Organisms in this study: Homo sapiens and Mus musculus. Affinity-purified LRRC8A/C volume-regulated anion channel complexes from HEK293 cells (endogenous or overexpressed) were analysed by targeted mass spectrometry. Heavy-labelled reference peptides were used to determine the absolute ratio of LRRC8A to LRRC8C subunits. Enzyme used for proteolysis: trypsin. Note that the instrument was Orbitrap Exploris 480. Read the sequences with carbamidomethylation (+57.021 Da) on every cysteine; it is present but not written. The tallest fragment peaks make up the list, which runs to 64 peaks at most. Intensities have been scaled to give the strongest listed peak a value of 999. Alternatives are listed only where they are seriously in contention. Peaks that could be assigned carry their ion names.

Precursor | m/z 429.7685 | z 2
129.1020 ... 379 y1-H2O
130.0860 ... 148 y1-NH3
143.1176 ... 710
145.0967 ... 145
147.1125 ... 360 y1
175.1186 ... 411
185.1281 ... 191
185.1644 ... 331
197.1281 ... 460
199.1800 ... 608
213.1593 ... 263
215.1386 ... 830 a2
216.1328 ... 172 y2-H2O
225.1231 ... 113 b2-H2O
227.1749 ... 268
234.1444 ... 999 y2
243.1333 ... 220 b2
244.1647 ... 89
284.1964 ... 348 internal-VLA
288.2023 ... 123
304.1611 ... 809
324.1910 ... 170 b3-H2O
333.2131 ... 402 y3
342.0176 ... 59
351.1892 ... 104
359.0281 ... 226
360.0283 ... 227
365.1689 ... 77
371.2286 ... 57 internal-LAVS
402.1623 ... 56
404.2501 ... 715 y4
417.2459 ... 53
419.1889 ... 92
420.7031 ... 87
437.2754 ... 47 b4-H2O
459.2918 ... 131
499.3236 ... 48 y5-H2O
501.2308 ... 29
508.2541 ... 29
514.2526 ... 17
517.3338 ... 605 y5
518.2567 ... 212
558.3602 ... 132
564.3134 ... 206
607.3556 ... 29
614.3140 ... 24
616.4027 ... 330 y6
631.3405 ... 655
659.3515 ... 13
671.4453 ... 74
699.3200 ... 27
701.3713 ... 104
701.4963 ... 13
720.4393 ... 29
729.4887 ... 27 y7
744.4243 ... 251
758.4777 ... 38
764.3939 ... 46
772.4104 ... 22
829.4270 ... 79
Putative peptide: ELVLAVSK
Confidence: firm, 99%
PTMs: none
Calculated monoisotopic mass: 857.5222 Da
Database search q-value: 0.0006
Measured neutral mass: 857.522 Da
Order not fixed by the main ion series: none